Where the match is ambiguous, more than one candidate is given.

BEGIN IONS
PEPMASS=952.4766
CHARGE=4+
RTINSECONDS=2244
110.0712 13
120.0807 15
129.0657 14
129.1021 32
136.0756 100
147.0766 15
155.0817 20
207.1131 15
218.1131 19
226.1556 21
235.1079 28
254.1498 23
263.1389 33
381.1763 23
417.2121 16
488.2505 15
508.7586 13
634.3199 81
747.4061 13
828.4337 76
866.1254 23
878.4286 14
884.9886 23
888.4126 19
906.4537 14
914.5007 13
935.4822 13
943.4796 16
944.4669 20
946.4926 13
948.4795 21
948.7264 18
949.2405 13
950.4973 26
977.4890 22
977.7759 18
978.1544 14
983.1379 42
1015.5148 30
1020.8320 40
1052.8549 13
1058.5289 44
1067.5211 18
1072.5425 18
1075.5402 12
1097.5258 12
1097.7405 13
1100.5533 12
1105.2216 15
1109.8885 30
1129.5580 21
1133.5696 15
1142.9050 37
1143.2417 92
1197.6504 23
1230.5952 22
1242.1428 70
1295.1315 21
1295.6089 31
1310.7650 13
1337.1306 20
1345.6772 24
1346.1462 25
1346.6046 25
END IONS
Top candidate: GRFHFQDGAVLRGTLLMENDSDETKEILPGVYAGA
Estimated probability: 0.90
Modified residues: none
Molecular formula: C167H260N46O54S
Backbone bonds with an ion: 14 of 34
Observed mass: 3805.877 Da
Residues whose order the peaks leave open: G1-D7, G8-L15, E18-D20, S21-D22, T24-E26, P29-G30, G34-A35
Identified fragments: 136.0756 -> imm(Y), 1143.2417 -> b31³⁺ iso1, 634.3199 -> y7, 828.4337 -> b15²⁺, 1058.5289 -> b28³⁺, 983.1379 -> b26³⁺, 1020.8320 -> b27³⁺, 1142.9050 -> b31³⁺, 263.1389 -> int. VY, 1109.8885 -> b30³⁺, 235.1079 -> int. YA, 950.4973 -> b17²⁺, 884.9886 -> b16²⁺, 254.1498 -> int. PGV, 381.1763 -> y4, 1230.5952 -> b22²⁺, 1295.1315 -> b23²⁺, 1129.5580 -> b20²⁺, 155.0817 -> int. PG, 1337.1306 -> b24-NH3²⁺, 888.4126 -> b7, 218.1131 -> y3, 1067.5211 -> y20-H2O²⁺, 417.2121 -> int. PGVY, 207.1131 -> int. YA-CO, 120.0807 -> imm(F), 488.2505 -> int. PGVYA, 147.0766 -> y2, 129.0657 -> y2-H2O, 747.4061 -> y8, 110.0712 -> imm(H), 1097.5258 -> b10-H2O

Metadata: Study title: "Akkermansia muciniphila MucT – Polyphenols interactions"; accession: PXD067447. Sample organism: Akkermansia muciniphila ATCC BAA-835. Experimental condition: strain: MucT (ATCC BAA-835); material: cells; medium: basal medium; treatment: vehicle control; time: 21 h. For digestion, trypsin was used. The instrument in this experiment was Orbitrap Exploris 480; ions were fragmented by HCD.